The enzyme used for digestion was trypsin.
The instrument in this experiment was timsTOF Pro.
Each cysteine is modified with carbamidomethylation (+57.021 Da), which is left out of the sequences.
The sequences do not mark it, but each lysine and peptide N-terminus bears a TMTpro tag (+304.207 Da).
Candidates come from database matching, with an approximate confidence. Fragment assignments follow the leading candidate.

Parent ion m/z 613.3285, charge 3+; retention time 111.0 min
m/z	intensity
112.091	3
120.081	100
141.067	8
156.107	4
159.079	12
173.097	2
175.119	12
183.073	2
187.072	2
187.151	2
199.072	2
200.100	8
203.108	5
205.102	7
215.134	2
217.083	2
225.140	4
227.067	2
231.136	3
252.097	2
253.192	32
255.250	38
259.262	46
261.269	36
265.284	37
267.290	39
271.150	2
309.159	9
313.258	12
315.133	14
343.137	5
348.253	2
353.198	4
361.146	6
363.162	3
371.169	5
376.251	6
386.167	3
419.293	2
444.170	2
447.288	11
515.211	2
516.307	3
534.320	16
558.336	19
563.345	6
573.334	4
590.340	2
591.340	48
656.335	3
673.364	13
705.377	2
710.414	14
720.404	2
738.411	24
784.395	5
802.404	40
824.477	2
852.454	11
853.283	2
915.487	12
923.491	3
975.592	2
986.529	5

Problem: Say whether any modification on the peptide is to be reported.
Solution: None.

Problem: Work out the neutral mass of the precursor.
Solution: The value is 1836.964 Da, the product of (m/z − 1.00728) and 3.

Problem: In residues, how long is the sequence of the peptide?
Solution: It contains 15 residues.

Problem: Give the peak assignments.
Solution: 175.119 = y1, 558.336 = y5, 673.364 = y6, 802.404 = y7, 915.487 = y8, 986.529 = y9, 376.251 = b1, 447.288 = b2, 534.320 = b3, 591.340 = b4, 738.411 = b5, 852.454 = b6, 923.491 = b7, 656.335 = y6-NH3, 784.395 = y7-H2O, 516.307 = b3-H2O, 573.334 = b4-H2O, 720.404 = b5-H2O, 348.253 = a1, 419.293 = a2, 563.345 = a4, 710.414 = a5, 187.072 = int. DA, 386.167 = int. DAQA, 444.170 = int. EDAQ, 120.081 = imm F

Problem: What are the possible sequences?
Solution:
1) AASGFNAIEDAQALR | confident